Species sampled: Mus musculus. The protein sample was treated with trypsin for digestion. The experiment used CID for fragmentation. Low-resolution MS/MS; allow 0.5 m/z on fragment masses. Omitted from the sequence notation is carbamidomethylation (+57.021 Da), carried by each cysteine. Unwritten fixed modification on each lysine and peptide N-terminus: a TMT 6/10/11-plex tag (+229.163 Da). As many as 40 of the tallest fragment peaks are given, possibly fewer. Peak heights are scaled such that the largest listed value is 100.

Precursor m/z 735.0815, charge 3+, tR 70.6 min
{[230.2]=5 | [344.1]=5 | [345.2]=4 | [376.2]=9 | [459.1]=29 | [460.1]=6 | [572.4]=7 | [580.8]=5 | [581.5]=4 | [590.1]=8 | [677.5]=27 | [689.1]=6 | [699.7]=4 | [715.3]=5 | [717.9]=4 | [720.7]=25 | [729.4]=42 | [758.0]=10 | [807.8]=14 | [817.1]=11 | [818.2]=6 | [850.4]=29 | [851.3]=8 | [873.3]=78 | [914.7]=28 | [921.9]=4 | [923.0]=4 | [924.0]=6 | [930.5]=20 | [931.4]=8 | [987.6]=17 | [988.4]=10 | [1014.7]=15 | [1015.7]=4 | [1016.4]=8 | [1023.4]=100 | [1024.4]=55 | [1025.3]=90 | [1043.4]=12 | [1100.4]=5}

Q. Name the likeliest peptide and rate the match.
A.
1. NDMVQLLGPRPFTEK, probability 99%

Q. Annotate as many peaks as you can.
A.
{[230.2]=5 [none] | [344.1]=5 [b1] | [345.2]=4 [none] | [376.2]=9 [y1] | [459.1]=29 [b2] | [460.1]=6 [b2 iso1] | [572.4]=7 [none] | [580.8]=5 [y8 2+] | [581.5]=4 [none] | [590.1]=8 [b3] | [677.5]=27 [b10 2+] | [689.1]=6 [b4] | [699.7]=4 [none] | [715.3]=5 [none] | [717.9]=4 [none] | [720.7]=25 [none] | [729.4]=42 [prec-H2O 3+] | [758.0]=10 [y11 2+] | [807.8]=14 [y12 2+] | [817.1]=11 [b5] | [818.2]=6 [b5 iso1] | [850.4]=29 [y5] | [851.3]=8 [y5 iso1] | [873.3]=78 [y13 2+] | [914.7]=28 [b14 2+] | [921.9]=4 [none] | [923.0]=4 [none] | [924.0]=6 [none] | [930.5]=20 [b6 or y14 2+] | [931.4]=8 [none] | [987.6]=17 [none] | [988.4]=10 [none] | [1014.7]=15 [none] | [1015.7]=4 [none] | [1016.4]=8 [none] | [1023.4]=100 [none] | [1024.4]=55 [none] | [1025.3]=90 [none] | [1043.4]=12 [b7] | [1100.4]=5 [b8]}

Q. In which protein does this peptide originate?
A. Mitochondrial inner membrane m-AAA protease component AFG3L2 (Afg3l2, Q8JZQ2), residues 738 to 752.

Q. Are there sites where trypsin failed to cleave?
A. Missed sites: 0.

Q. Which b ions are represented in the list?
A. b1, b2, b3, b4, b5, b7, b8, b10 and b14.